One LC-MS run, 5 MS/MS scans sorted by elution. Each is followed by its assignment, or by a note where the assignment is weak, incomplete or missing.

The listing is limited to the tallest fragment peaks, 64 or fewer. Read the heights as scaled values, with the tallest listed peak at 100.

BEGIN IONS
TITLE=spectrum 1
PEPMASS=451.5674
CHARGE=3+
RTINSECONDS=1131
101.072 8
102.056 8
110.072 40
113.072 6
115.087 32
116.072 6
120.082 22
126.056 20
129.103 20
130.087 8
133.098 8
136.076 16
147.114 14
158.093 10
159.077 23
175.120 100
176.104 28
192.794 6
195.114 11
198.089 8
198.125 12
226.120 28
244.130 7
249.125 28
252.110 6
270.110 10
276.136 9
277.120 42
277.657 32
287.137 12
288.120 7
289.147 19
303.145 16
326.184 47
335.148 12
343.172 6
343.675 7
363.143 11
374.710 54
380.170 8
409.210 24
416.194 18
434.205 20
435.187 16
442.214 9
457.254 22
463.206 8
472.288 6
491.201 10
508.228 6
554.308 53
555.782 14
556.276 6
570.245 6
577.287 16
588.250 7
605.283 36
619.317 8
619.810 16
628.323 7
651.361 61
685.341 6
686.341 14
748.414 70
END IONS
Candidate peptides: {"PQQGGHPPPPQGR": 0.99}
Fragment matches: immonium Q 101.07, immonium H 110.07, y1-NH3 158.09, y1 175.12, int. PP 195.11, a2 198.13, b2 226.12, int. GGH 252.11, y5++ 277.66, b6++ 303.15, y6++ 326.18, y3-NH3 343.17, y7++ 374.71, int. QGGH 380.17, y4 457.25, y5 554.31, y11-NH3++ 555.78, a6 577.29, b6-NH3 588.25, b6 605.28, y12-NH3++ 619.81, y12++ 628.32, y6 651.36, y7 748.41

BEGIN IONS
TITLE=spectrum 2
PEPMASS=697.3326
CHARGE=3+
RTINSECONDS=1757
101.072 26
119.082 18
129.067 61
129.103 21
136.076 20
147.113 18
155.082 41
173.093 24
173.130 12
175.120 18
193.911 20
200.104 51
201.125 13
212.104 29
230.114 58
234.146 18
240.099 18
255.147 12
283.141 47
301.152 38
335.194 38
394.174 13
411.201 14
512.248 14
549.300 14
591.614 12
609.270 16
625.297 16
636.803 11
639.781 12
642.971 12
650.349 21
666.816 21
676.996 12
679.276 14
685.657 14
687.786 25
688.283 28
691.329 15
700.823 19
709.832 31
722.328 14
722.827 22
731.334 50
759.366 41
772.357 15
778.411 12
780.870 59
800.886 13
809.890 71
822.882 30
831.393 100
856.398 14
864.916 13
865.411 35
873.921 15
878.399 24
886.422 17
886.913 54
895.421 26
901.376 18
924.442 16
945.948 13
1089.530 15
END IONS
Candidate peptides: {"AGATQTVEQDSSHQ(deam)TGRTSK": 0.80, "AGATQTVEQDSSHQTGR(cit)TSK": 0.20}
The fragments leave the site open.
Fragment matches, taking the likeliest candidate: a2 101.07, b2 129.07, y1-H2O 129.10, y1 147.11, int. AT-H2O 155.08, int. AT 173.09, int. TV-CO 173.13, b3 200.10, int. TV 201.13, int. TQ-H2O 212.10, int. TQ 230.11, y2 234.15, b4-H2O 283.14, b4 301.15, y3 335.19, b5-H2O 411.20, b6-H2O 512.25, y12++ 666.82, prec-H2O+++ 691.33, y13-H2O++ 722.33, y13-NH3++ 722.83, y13++ 731.33, y14-NH3++ 772.36, y7 778.41, y14++ 780.87, y15-NH3++ 822.88, y15++ 831.39, b17++ 878.40, b9 886.42, y16-NH3++ 886.91, y16++ 895.42, y17++ 945.95, y10 1089.53

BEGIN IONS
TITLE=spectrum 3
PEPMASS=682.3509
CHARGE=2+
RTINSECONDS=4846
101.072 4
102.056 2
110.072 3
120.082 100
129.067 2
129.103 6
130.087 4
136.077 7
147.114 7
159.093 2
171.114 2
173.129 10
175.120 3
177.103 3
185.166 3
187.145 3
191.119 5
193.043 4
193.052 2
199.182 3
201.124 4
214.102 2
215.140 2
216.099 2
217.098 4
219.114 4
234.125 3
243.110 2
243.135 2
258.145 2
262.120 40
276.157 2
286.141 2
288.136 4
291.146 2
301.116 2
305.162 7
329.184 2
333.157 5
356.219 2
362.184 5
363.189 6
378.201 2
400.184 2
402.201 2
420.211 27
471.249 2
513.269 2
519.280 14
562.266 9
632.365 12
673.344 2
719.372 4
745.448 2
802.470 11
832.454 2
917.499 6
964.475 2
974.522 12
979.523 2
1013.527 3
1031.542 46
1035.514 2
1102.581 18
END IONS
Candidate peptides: {"GGFAGGDGLLVGSEK": 0.99}
Fragment matches: int. AG-CO 101.07, immonium E 102.06, immonium F 120.08, int. AG 129.07, y1-H2O 129.10, y1-NH3 130.09, y1 147.11, int. GL 171.11, int. FA-CO 191.12, int. FA 219.11, a3 234.13, y2-H2O 258.15, b3 262.12, y2 276.16, int. DGL 286.14, int. AGGD 301.12, a4 305.16, b4 333.16, y3 363.19, y4-H2O 402.20, y4 420.21, y5 519.28, y6 632.37, prec-H2O++ 673.34, y7 745.45, y8 802.47, y9 917.50, y10 974.52, y11-H2O 1013.53, y11 1031.54, y12 1102.58

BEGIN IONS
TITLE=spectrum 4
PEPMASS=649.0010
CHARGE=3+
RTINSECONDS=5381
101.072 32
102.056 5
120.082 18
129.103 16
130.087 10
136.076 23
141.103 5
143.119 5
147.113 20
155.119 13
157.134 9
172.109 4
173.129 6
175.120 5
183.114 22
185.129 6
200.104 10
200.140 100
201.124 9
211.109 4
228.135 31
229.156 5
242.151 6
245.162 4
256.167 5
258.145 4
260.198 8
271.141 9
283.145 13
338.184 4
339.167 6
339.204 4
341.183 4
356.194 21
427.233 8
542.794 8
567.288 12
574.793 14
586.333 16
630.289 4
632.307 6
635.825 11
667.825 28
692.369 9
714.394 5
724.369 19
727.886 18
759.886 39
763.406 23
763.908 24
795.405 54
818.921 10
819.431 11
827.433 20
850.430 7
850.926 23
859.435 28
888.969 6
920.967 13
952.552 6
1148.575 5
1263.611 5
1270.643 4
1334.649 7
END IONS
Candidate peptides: {"NLQAAIADAEQRGEM(ox)ALK": 0.99}
Fragment matches: immonium Q 101.07, immonium E 102.06, y1-H2O 129.10, y1-NH3 130.09, y1 147.11, int. AI-CO 157.13, int. QA-CO 172.11, int. AI 185.13, int. QA 200.10, a2 200.14, b2-NH3 211.11, b2 228.14, int. LQ 242.15, int. AAI 256.17, y2 260.20, int. QAA 271.14, b3-H2O 338.18, b3-NH3 339.17, b3 356.19, b4 427.23, y10-CH4SO++ 542.79, y10++ 574.79, y11++ 632.31, y12-CH4SO++ 635.83, y12++ 667.83, y13-CH4SO++ 692.37, y13++ 724.37, y14-CH4SO++ 727.89, y14++ 759.89, y15-CH4SO++ 763.41, y15-CH4SO++ isotope 763.91, y15++ 795.41, y16-CH4SO++ 827.43, y16-NH3++ 850.93, y16++ 859.44, y10 1148.58, y11 1263.61, y12-CH4SO 1270.64, y12 1334.65

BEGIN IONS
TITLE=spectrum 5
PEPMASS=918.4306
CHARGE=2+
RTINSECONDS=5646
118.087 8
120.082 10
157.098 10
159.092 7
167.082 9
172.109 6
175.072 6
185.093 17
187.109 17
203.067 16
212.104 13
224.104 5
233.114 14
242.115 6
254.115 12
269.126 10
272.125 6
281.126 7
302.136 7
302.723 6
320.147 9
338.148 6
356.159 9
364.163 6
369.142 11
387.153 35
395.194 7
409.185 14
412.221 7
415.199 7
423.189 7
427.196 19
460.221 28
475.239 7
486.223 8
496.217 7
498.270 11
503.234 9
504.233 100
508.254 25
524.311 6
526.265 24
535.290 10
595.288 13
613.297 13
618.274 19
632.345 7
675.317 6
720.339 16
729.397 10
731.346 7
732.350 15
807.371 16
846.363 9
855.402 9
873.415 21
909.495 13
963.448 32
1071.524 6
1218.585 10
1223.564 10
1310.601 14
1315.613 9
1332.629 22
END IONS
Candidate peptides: {"GGPGSAVSPYPTFNPSSDV": 0.99}
Fragment matches: y1 118.09, immonium F 120.08, int. SP-CO 157.10, int. SP-H2O 167.08, int. SS 175.07, int. SP 185.09, int. VS 187.11, int. SD 203.07, b3 212.10, int. PGS-H2O 224.10, y2 233.11, int. PGS 242.12, int. PSS-H2O 254.12, b4 269.13, int. PSS 272.13, y3-H2O 302.14, y3 320.15, b5-H2O 338.15, b5 356.16, int. PSSD 387.15, b6-H2O 409.19, int. PGSAV 412.22, b6 427.20, int. PTFN 460.22, y5-H2O 486.22, a7 498.27, y5 504.23, b7-H2O 508.25, b7 526.27, b8-H2O 595.29, b8 613.30, y6 618.27, int. PYPTFN 720.34, b10-H2O 855.40, b10 873.42, y9 963.45, b12 1071.52, b13 1218.59, y11 1223.56, y12 1310.60, b14-NH3 1315.61, b14 1332.63

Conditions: The analysed material came from Homo sapiens. Fragmentation: HCD.